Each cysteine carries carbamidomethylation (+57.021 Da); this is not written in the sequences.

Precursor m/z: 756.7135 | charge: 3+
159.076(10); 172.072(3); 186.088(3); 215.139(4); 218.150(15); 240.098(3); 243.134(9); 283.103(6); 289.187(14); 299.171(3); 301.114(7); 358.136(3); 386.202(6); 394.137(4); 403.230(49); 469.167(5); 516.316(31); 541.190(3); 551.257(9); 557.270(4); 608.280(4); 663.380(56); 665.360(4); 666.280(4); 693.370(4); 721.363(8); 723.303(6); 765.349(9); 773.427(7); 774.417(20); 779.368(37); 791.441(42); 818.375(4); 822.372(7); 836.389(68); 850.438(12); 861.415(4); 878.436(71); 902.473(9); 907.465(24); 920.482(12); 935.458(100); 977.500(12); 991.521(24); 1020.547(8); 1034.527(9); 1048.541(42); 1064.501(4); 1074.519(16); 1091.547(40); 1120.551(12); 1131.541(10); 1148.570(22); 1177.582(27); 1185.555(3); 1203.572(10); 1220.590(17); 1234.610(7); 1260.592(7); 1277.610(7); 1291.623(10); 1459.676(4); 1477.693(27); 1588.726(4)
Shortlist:
1. FFHKLM[Oxidation]RDEGLVGSDEPFK [good, 90%]
Explained intensity: 29%
Source protein: Leucine--tRNA ligase (leuS, Q9HX33)
Protein positions: 555-573
Taxon: Pseudomonas aeruginosa
Peaks accounted for:
  779.368 y7
  861.415 y8-NH3
  878.436 y8
  991.521 y9
  1048.541 y10
  1074.519 b8-NH3
  1091.547 b8
  1177.582 y11
  1203.572 b9-NH3
  1220.590 b9
  1260.592 b10-NH3
  1277.610 b10

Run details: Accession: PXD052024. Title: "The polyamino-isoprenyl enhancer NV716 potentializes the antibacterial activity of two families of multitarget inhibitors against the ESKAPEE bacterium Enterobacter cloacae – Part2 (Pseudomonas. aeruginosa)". Species sampled: Pseudomonas aeruginosa BWHPSA046. Sample conditions: strain: PAO1; material: total cell lysate; extract: streptavidin enrichment of desthiobiotin-clicked proteins. The sample was digested using trypsin. The instrument used was Q Exactive Plus. Peaks come from MaxQuant's processed lists, in which most multiply charged fragments are given as 1+.